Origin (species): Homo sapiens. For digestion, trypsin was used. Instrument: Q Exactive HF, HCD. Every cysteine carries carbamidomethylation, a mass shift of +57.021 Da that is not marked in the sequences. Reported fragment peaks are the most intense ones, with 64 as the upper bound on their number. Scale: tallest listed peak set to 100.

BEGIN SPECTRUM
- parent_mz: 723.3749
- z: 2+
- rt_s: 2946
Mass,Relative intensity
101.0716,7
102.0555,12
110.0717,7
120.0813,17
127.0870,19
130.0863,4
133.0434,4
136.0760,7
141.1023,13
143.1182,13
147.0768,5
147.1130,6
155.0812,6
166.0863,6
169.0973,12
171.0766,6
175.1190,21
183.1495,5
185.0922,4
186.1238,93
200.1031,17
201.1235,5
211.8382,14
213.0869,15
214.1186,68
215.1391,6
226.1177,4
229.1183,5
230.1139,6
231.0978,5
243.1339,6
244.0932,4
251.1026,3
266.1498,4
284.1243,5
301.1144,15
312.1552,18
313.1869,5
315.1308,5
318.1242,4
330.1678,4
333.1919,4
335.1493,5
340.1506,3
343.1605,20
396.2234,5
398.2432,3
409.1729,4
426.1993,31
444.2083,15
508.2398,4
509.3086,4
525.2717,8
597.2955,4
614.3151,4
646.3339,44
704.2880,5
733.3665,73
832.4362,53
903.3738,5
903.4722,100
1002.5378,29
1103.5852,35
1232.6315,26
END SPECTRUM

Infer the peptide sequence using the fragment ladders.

Precursor m/z = 723.3749, charge = 2+, neutral mass = 1444.735 Da.

y ions: C-terminus first, starting mass water plus a proton (19.018):
y1 175.1190: +156.1012 = R
y2 335.1493: +160.0303 = C(+57.02)
y ion 646.3339: +311.1846 = an open gap
y ion 733.3665: +87.0326 = S
y ion 832.4362: +99.0697 = V
y ion 903.4722: +71.0360 = A
y ion 1002.5378: +99.0656 = V
y ion 1103.5852: +101.0474 = T
y ion 1232.6315: +129.0463 = E
Remaining mass between the last y ion and MH+: 213.11 = a gap that could be G + R, or N + V

b series, N-terminal end first, starting from the mass of a proton (1.007):
b2 214.1186: +213.1113 = a gap that could be G + R, or N + V
b3 343.1605: +129.0419 = E
b4 444.2083: +101.0478 = T
b6 614.3151: +170.1068 = a gap that could be A + V, or G + L/I

What the steps support is [gap 213.1113]ETVAVS[gap 311.1846]CR; they leave the rest open.

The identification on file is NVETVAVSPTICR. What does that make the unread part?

Gap 213.1113 -> NV (213.111)
Gap 311.1846 -> PTI (311.185)
Total: 1444.734 Da calculated, 1444.735 Da from the precursor.

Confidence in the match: 99%
Assigned peaks: y8 903.4722, a2 186.1238, y6 733.3665, b2 214.1186, y7 832.4362, y5 646.3339, y10 1103.5852, b4-H2O 426.1993, y9 1002.5378, y11 1232.6315, y1 175.1190, b3 343.1605, int. VET-H2O 312.1552, int. ET-H2O 213.0869, b4 444.2083, E immonium 102.0555, b5-H2O 525.2717, int. TI 215.1391, int. TV 201.1235, int. VE 229.1183, int. ET 231.0978, y2 335.1493, y2-NH3 318.1242, int. SP 185.0922, b6 614.3151, C(cam) immonium 133.0434, int. VET 330.1678